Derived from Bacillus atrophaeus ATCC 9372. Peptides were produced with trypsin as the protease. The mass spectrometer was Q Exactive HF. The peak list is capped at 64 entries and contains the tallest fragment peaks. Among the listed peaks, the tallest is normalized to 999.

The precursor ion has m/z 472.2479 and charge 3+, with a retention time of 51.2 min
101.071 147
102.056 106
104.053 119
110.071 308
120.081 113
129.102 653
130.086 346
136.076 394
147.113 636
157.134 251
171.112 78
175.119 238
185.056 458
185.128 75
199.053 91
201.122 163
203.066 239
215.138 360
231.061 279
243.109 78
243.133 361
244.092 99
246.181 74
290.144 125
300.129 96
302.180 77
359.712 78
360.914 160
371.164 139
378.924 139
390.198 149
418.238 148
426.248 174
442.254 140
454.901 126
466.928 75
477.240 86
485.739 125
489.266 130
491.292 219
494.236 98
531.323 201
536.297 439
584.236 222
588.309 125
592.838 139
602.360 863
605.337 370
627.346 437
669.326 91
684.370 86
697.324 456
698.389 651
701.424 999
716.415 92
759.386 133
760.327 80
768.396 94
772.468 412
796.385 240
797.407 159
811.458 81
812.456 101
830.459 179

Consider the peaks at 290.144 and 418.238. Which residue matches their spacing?
The residue matching the gap of 128.094 is lysine (K), residue mass 128.095.

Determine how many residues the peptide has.
It contains 13 residues.

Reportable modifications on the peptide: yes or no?
None.

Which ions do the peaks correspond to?
175.12 is y1 +R; 290.14 is y2 +D; 418.24 is y3 +K; 531.32 is y4 +L; 602.36 is y5 +A; 701.42 is y6 +V; 772.47 is y7 +A; 536.30 is y10++ +GNQ; 592.84 is y11++ +L; 231.06 is b2 +DD; 442.25 is y8-NH3++; 203.07 is a2; 300.13 is int(GNQ); 371.16 is int(GNQA); 101.07 is immonium Q

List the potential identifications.
DDLGNQAVALKDR
P(correct): 0.99
Other contenders: nothing close

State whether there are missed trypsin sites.
1 in total, after K11.

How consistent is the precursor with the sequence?
Theoretical m/z = 472.2477, thus error = +0.5 ppm.

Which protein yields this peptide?
YtxH domain-containing protein (BATR1942_12695, A0ABM5M045), residues 39 to 51.